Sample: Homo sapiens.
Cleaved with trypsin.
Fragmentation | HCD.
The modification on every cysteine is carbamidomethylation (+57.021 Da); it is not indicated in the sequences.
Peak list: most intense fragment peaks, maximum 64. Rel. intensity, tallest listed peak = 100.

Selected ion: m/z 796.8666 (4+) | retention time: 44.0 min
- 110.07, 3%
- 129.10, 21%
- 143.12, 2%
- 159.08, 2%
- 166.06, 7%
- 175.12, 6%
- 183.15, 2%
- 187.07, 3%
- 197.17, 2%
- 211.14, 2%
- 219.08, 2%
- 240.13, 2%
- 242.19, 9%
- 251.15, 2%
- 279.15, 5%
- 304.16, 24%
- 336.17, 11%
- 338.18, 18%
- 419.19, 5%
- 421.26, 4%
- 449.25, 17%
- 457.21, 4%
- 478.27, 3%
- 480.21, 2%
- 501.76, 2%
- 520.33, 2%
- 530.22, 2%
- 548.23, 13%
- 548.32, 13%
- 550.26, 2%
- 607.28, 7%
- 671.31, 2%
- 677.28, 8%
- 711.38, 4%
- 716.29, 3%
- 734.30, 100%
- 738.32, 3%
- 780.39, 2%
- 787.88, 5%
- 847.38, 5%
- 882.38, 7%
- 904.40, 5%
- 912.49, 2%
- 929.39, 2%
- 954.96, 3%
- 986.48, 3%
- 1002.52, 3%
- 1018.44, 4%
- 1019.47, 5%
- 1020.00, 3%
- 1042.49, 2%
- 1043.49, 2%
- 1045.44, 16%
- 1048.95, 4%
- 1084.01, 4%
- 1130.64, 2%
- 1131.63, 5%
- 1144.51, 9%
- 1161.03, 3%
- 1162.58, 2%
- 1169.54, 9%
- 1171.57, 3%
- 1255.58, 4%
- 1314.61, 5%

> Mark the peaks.
110.07,imm(H)
159.08,int. GE-CO
175.12,y1
183.15,int. PL-CO
187.07,int. GE
211.14,int. PL
242.19,b2
304.16,y2
419.19,y3
457.21,int. PLMD
530.22,y4-H2O
548.23,y4
671.31,int. PLMDVD
677.28,y5
716.29,y6-H2O
734.30,y6
847.38,y7
904.40,y8
912.49,b8
954.96,b16(2+)
1018.44,y9
1084.01,b18(2+)
1161.03,b20-NH3(2+)
1169.54,b20(2+)

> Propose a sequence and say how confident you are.
1) LKPLMDVDEEIQNHVM(ox)EENGIGEEDER | 0.85
2) LKPLM(ox)DVDEEIQNHVMEENGIGEEDER | 0.10